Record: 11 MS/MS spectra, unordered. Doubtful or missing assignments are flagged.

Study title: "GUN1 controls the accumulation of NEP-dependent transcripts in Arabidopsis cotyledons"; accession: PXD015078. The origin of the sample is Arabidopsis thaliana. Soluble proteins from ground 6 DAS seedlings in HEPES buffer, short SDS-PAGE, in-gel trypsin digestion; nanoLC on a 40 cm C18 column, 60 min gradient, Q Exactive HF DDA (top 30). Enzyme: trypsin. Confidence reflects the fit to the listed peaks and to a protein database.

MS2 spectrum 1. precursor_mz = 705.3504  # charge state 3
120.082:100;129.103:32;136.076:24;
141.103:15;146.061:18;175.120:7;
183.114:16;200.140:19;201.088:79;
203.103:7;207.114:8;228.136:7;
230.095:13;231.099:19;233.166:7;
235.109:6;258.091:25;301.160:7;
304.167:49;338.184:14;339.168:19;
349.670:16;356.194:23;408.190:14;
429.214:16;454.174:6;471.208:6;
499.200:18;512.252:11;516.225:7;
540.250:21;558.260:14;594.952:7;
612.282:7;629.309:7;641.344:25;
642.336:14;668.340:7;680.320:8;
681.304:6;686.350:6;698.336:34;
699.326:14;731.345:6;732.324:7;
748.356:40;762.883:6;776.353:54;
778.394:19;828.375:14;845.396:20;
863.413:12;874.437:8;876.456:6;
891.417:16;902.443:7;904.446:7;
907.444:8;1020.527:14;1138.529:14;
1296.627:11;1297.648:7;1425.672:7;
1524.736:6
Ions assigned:
y7 776.35
y8 904.45
b2 228.14
b3 356.19
b4 516.23
b5 629.31
b7 863.41
y2-H2O 201.09
b3-H2O 338.18
b3-NH3 339.17
b4-NH3 499.20
b5-NH3 612.28
b6-H2O 698.34
b7-H2O 845.40
a2 200.14
int(TE-CO) 203.10
int(SF-CO) 207.11
int(TE) 231.10
int(SF) 235.11
int(PPS[Formyl]FT) 558.26
imm F 120.08
imm Y 136.08
Peptide matches:
1) QVQC[Carbamidomethyl]ISFIAYKPPS[Formyl]FTEA (confidence 0.30)
2) QVQC[Carbamidomethyl]ISFIAYKPPSFT[Formyl]EA (confidence 0.10)
3) another sequence or form (confidence 0.60)

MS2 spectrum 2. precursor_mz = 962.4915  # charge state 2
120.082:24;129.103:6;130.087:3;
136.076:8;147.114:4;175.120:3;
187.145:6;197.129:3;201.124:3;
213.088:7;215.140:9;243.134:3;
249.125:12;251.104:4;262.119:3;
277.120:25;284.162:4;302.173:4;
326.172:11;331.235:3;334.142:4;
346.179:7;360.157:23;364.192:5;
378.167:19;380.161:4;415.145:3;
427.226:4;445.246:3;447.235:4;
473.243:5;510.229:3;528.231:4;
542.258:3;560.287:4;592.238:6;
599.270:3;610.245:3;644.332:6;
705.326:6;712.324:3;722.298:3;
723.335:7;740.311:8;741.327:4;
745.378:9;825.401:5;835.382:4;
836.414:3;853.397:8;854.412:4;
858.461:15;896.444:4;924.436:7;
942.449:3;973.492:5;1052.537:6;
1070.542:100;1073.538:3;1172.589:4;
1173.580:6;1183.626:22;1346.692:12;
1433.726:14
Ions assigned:
y1 147.11
y3 331.24
y6 644.33
y7 745.38
y8 858.46
y9 973.49
y10 1070.54
y11 1183.63
y12 1346.69
y13 1433.73
b2 277.12
b3 378.17
y1-H2O 129.10
y1-NH3 130.09
y2-NH3 201.12
y10-H2O 1052.54
b3-H2O 360.16
b4-H2O 473.24
b6-H2O 723.34
a2 249.13
int(TL-CO) 187.15
int(TL-H2O) 197.13
int(PD) 213.09
int(TL) 215.14
int(EL) 243.13
int(SY) 251.10
int(TLS-H2O) 284.16
int(TLS) 302.17
int(LPD) 326.17
int(LSY-H2O) 346.18
int(LSY) 364.19
imm F 120.08
imm Y 136.08
Peptide matches:
1) FETLSYLPDLTD[Dehydrated]SELAK (confidence 0.35)
2) FETLSYLPDLTDSE[Dehydrated]LAK (confidence 0.25)
3) FETLSYLPDLTDS[Dehydrated]ELAK (confidence 0.25)
4) another sequence or form (confidence 0.15)

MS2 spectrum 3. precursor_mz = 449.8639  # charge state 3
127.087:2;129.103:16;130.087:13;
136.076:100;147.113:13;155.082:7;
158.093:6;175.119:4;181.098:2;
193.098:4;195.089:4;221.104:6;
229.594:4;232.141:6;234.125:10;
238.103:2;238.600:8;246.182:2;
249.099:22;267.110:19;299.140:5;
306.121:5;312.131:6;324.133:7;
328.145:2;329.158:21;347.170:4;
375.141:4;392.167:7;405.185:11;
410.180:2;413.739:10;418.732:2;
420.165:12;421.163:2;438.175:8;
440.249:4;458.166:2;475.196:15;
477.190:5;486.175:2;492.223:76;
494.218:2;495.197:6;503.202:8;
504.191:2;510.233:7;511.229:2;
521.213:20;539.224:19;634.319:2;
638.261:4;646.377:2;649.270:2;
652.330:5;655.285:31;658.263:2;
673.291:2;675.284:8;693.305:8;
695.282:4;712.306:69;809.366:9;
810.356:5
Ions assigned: none
Peptide matches: none found

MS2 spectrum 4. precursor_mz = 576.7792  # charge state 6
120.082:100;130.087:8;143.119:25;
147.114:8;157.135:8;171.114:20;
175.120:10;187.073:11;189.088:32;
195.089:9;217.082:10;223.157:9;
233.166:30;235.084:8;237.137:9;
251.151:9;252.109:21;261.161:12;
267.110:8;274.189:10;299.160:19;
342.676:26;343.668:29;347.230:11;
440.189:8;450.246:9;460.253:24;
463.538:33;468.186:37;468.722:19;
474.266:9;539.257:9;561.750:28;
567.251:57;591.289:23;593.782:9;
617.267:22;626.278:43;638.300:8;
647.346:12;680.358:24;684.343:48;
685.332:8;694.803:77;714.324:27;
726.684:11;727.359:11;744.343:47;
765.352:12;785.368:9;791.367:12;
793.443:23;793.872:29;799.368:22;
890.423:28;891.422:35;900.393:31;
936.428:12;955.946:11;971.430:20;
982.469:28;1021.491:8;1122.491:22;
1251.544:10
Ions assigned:
y1 175.12
y4 460.25
y5²⁺ 299.16
y6 684.34
y6²⁺ 342.68
y7 799.37
y8 936.43
y8²⁺ 468.72
y10 1122.49
y10²⁺ 561.75
y11 1251.54
y11²⁺ 626.28
y12²⁺ 694.80
y12³⁺ 463.54
y13²⁺ 744.34
y14²⁺ 793.87
y19³⁺ 726.68
y21³⁺ 791.37
b2 217.08
b4 468.19
b5 567.25
b6 714.32
b7 785.37
b8 900.39
b9 971.43
y11-H2O²⁺ 617.27
y16-H2O²⁺ 891.42
y17-NH3²⁺ 955.95
a2 189.09
a4 440.19
a5 539.26
int(IG-CO) 143.12
int(IG) 171.11
int(AD) 187.07
int(GH) 195.09
int(HI-CO) 223.16
int(HV) 237.14
int(HI) 251.15
int(NH) 252.11
int(HE) 267.11
imm F 120.08
Peptide matches:
1) SENHVFADAIGHHIQNVVVHEGEHDSHGS[Formyl]IR (confidence 0.85)
2) another sequence or form (confidence 0.15)

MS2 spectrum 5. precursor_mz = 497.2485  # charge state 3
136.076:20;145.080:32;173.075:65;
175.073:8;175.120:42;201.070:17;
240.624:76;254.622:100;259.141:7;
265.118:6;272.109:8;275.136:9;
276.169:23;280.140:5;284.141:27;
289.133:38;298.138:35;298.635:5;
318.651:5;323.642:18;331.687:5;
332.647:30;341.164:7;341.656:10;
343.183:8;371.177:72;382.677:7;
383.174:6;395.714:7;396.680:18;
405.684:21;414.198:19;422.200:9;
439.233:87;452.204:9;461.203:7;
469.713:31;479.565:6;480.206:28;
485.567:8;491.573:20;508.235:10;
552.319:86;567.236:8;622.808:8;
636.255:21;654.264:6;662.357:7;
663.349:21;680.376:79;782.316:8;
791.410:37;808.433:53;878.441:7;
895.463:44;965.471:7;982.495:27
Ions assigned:
y1 175.12
y2 276.17
y3 439.23
y4 552.32
y5 680.38
y6 808.43
y7 895.46
y8 982.50
b4 371.18
b5 508.24
b5²⁺ 254.62
b6²⁺ 298.14
b7²⁺ 341.66
b8²⁺ 405.68
b9²⁺ 469.71
y2-NH3 259.14
y5-NH3 663.35
y5-H2O²⁺ 331.69
y6-NH3 791.41
y6-H2O²⁺ 395.71
y7-NH3 878.44
y8-NH3 965.47
b6-H2O²⁺ 289.13
b7-H2O²⁺ 332.65
b8-H2O²⁺ 396.68
b9-NH3²⁺ 461.20
a4 343.18
precursor-NH3³⁺ 491.57
int(SS) 175.07
int(YT) 265.12
imm Y 136.08
Peptide matches:
1) MVS[Dehydrated]AHSSQQIYTR (confidence 0.80)
2) another sequence or form (confidence 0.20)

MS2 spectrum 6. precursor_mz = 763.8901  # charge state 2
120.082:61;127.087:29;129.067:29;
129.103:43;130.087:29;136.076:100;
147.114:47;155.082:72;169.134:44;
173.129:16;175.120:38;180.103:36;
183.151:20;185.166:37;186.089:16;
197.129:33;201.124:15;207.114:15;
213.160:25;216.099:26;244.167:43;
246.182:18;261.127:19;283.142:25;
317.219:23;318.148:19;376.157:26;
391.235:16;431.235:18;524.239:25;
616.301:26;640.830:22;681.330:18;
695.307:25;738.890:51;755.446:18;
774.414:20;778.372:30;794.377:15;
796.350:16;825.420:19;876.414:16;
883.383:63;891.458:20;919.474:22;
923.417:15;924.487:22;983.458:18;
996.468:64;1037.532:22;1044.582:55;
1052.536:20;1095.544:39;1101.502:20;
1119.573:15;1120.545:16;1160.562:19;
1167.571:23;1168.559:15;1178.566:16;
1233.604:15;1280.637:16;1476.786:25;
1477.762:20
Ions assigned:
y1 175.12
y5 681.33
y6 796.35
y7 883.38
y8 996.47
y9 1095.54
b4 431.24
imm Y 136.08
Peptide matches:
1) LGIM[Oxidation]VISDEVYDR picked at isotope +1 (confidence 0.99)

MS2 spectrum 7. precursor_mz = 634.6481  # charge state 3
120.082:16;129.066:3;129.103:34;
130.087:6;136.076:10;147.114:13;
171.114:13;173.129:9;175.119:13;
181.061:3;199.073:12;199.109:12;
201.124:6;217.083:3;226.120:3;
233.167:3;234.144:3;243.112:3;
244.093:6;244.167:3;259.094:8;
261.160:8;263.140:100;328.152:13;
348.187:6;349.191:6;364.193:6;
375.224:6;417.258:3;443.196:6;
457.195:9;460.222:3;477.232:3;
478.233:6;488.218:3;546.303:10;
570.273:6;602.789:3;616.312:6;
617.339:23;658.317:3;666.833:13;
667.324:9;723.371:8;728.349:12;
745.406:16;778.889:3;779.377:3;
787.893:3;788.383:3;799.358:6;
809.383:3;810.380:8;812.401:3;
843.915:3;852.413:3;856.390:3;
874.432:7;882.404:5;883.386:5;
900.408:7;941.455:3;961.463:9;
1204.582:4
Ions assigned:
y1 175.12
y3 417.26
y4 546.30
y5 617.34
y6 745.41
y7 874.43
y8 961.46
y10²⁺ 602.79
y11²⁺ 666.83
y12²⁺ 723.37
y13²⁺ 787.89
y14²⁺ 852.41
b2 199.11
b3 328.15
b4 457.20
b5 570.27
b7 812.40
b8 941.46
y6-H2O²⁺ 364.19
y11-NH3²⁺ 658.32
y13-H2O²⁺ 778.89
y13-NH3²⁺ 779.38
y14-NH3²⁺ 843.92
a2 171.11
Peptide matches:
1) [Formyl]-GLEELKNESEQAENKR (confidence 0.85)
2) another sequence or form (confidence 0.15)

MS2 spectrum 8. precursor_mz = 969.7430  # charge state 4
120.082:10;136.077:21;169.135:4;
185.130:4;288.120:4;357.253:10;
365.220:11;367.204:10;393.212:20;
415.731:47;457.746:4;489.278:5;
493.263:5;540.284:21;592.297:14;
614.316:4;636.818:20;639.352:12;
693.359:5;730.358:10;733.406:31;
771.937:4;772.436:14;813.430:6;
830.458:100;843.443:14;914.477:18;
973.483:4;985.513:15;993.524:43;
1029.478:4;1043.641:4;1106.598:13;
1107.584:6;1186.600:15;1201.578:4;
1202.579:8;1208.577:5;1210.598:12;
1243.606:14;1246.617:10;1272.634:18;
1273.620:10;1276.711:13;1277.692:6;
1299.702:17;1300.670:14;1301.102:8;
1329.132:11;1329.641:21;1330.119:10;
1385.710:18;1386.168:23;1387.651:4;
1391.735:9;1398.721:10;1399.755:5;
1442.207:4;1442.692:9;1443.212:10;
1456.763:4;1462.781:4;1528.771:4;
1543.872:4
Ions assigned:
y4 489.28
y6 733.41
y6²⁺ 367.20
y7 830.46
y7²⁺ 415.73
y8 993.52
y9 1106.60
y11 1276.71
y12 1391.74
y13 1462.78
y14²⁺ 813.43
y21²⁺ 1210.60
b6 730.36
b7 843.44
b8 914.48
b8²⁺ 457.75
b9 985.51
b9²⁺ 493.26
b11 1201.58
b12 1272.63
b12²⁺ 636.82
b13 1385.71
b13²⁺ 693.36
b14 1456.76
b25²⁺ 1329.13
b27²⁺ 1442.21
b11-H2O²⁺ 592.30
int(LA) 185.13
int(ASE) 288.12
imm F 120.08
imm Y 136.08
b25²⁺ isotope 1329.64
Peptide matches:
1) VRDDMLLAASEALAAQVTEEHYAN[Deamidated]GLIYPPFSNIR (confidence 0.80)
2) another sequence or form (confidence 0.20)

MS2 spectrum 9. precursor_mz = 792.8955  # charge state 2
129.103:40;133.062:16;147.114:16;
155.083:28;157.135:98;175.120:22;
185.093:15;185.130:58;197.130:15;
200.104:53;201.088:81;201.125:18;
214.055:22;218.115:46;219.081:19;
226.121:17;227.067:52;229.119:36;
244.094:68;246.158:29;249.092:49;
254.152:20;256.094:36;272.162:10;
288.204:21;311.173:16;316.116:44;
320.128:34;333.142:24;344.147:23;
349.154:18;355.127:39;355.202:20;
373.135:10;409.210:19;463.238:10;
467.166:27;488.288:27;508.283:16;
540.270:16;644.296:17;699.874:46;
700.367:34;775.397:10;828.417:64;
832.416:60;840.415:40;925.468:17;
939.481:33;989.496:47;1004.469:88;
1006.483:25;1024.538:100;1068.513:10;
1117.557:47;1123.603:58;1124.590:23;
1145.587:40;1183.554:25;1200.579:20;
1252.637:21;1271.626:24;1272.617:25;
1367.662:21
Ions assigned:
y2 218.12
y3 333.14
b2 185.13
b3 272.16
b8 828.42
b9 925.47
b9²⁺ 463.24
b10 1024.54
b11 1123.60
y2-H2O 200.10
y2-NH3 201.09
y3-NH3 316.12
y10-H2O²⁺ 540.27
b3-H2O 254.15
b4-H2O 355.20
a2 157.14
int(VED) 344.15
int(EDQ-H2O) 355.13
int(EDQ) 373.14
int(PDPV) 409.21
int(PDPVV) 508.28
Peptide matches:
1) ALSTS[Formyl]KPDPVVEDQA (confidence 0.85)
2) another sequence or form (confidence 0.15)

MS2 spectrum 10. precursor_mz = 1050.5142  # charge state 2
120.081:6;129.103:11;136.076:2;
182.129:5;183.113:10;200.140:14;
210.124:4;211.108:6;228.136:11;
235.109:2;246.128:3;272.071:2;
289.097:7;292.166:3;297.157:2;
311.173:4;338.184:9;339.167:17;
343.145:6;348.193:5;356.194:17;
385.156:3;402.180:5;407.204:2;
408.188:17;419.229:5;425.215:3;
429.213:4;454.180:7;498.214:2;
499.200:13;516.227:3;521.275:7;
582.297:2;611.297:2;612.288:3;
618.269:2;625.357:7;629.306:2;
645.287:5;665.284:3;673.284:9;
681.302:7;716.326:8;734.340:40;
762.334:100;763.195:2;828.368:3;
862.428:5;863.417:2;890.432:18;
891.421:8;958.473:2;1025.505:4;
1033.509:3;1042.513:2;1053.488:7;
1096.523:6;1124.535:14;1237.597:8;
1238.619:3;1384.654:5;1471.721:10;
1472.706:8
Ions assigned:
y6 665.28
y7 762.33
y8 890.43
y9 1053.49
y10 1124.54
y11 1237.60
y13 1471.72
b2 228.14
b3 356.19
b4 516.23
b5 629.31
b7 863.42
b2-H2O 210.12
b2-NH3 211.11
b3-H2O 338.18
b3-NH3 339.17
b4-H2O 498.21
b4-NH3 499.20
b5-H2O 611.30
b5-NH3 612.29
b8-H2O 958.47
a2 200.14
int(SF) 235.11
int(QC[Carbamidomethyl]) 289.10
int(YK) 292.17
int(ISF) 348.19
int(QC[Carbamidomethyl]I) 402.18
int(SFIA) 419.23
int(PPS[Formyl]FTD) 673.28
imm F 120.08
imm Y 136.08
Peptide matches:
1) QVQC[Carbamidomethyl]ISFIAYKPPS[Formyl]FTDA (confidence 0.60)
2) QVQC[Carbamidomethyl]ISFIAYKPPSFT[Formyl]DA (confidence 0.20)
3) another sequence or form (confidence 0.20)

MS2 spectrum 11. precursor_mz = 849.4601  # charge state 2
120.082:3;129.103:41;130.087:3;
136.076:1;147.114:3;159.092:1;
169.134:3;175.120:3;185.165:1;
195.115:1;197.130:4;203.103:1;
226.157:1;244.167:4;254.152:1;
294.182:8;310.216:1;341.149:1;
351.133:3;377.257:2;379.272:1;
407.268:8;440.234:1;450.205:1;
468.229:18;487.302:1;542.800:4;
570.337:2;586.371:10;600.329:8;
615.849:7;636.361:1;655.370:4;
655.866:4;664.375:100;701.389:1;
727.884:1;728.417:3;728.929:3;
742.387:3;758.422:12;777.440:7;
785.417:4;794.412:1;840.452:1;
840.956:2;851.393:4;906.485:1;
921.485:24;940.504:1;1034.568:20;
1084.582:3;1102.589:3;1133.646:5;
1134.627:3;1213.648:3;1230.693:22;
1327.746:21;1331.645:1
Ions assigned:
y1 147.11
y2 244.17
y4 487.30
y5 586.37
y7 758.42
y8 921.49
y9 1034.57
y10 1133.65
y11 1230.69
y11²⁺ 615.85
y12 1327.75
y12²⁺ 664.38
y13²⁺ 728.42
b4 468.23
b7 777.44
b8 940.50
b13²⁺ 727.88
y1-H2O 129.10
y1-NH3 130.09
y2-H2O 226.16
y12-H2O²⁺ 655.37
y12-NH3²⁺ 655.87
a4 440.23
precursor-H2O²⁺ 840.45
precursor-NH3²⁺ 840.96
int(PV-CO) 169.13
int(PP) 195.12
int(PV) 197.13
int(PPV) 294.18
int(PVI) 310.22
int(PPVI) 407.27
imm Y 136.08
Peptide matches:
1) C[Pyro-carbamidomethyl]VKPPVIYGDVSRPK (confidence 0.75)
2) another sequence or form (confidence 0.25)